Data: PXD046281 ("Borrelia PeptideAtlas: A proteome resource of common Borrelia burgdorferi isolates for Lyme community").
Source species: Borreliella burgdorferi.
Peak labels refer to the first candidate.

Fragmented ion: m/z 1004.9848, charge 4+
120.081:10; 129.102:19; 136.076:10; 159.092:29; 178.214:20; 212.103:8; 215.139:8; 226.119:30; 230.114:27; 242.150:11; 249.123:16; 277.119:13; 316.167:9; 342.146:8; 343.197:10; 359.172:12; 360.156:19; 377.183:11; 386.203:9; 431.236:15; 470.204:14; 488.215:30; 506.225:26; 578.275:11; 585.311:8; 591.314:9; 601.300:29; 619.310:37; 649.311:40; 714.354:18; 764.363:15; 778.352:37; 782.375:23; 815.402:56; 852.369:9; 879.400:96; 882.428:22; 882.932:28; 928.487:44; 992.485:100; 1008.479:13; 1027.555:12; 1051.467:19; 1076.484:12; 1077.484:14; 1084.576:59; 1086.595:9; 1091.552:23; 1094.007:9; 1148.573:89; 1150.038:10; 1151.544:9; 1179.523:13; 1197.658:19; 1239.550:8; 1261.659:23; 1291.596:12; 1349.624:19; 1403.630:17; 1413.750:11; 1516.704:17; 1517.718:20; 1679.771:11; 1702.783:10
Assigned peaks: none
First choice: unassigned
Neutral mass: 4015.910 Da